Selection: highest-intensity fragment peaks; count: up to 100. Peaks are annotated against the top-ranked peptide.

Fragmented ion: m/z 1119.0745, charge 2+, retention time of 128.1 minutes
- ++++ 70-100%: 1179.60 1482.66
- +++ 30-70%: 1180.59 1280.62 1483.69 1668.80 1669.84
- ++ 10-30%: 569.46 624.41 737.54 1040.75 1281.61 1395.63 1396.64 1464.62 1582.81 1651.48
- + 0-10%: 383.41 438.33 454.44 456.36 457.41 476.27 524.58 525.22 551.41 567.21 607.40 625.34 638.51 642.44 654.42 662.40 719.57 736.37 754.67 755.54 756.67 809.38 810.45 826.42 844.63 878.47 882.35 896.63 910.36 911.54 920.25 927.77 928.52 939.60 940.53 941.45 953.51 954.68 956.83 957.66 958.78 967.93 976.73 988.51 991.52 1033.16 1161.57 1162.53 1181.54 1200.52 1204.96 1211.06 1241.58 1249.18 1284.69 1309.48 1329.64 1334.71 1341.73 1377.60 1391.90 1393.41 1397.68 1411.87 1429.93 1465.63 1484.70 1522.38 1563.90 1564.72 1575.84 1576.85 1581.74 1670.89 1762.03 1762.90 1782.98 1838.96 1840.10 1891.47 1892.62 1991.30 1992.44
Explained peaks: y4 476.27 | y5 662.40 | y6 809.38 | y8 953.51 | y10 1179.60 | y11 1280.62 | y12 1395.63 | y13 1482.66 | y14 1581.74 | y15 1668.80 | y17 1838.96 | y18^2 976.73 | b5 456.36 | b6 569.46 | b8 755.54 | b10 957.66 | b13 1284.69 | b14 1341.73 | b16 1575.84 | b17 1762.03 | y7-18 878.47 | y10-18 1161.57 | y10-17 1162.53 | y12-18 1377.60 | y13-18 1464.62 | b5-18 438.33 | b6-18 551.41 | b7-18 638.51 | b8-18 737.54 | b10-18 939.60 | b8 iso1 756.67 | y6 iso1 810.45 | y8 iso1 954.68 | b10 iso1 958.78 | y10 iso1 1180.59 | y11 iso1 1281.61 | y12 iso1 1396.64 | y13 iso1 1483.69 | b16 iso1 1576.85 | y14 iso1 1582.81 | y15 iso1 1669.84 | b17 iso1 1762.90 | y17 iso1 1840.10
Assignment: ITALGISVSDTPEGSFWEVTK
Confidence: 99%
Molecular formula: C101H157N23O34 | Error: +3.6 ppm | Matched intensity: 73% | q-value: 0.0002 | Protein match: Cysteine--tRNA ligase (cysS, Q6MKR7) | Residues: 462-482 | Protein's organism: Bdellovibrio bacteriovorus | Observed mass: 2236.134 Da | Order taken from the database: I1-A3, P12-E13, E18-K21

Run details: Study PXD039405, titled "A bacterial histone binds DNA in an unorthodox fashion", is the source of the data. Sample details: organism: Bdellovibrio bacteriovorus; material: cells; extract: sucrose gradient top fraction (soluble cytosolic proteins); method: LTQ Orbitrap Velos, CID, 120 min stepped gradient. Protease used: trypsin. Fragmented by CID. Low-resolution MS/MS; allow 0.5 m/z on fragment masses.